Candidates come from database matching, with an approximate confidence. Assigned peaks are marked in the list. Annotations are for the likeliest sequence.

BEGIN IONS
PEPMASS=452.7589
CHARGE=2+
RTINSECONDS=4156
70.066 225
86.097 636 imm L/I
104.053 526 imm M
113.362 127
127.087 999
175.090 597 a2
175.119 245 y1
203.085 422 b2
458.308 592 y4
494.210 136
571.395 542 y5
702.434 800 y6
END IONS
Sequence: AMMIGLLR
Assignment confidence: confident, 99%
Modified residues: none | Chemical formula: C39H73N11O9S2 | Calculated mass: 903.5034 Da | Precursor error: -0.2 ppm | Share of listed intensity explained: 75% | Bond coverage: 4 of 7 | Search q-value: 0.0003

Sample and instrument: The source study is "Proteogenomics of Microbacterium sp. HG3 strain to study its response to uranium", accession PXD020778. The sample originates from Microbacterium sp. Recorded for this sample: strain: HG3. The peptides result from digestion with trypsin. Measurements were performed with Q Exactive HF as the instrument.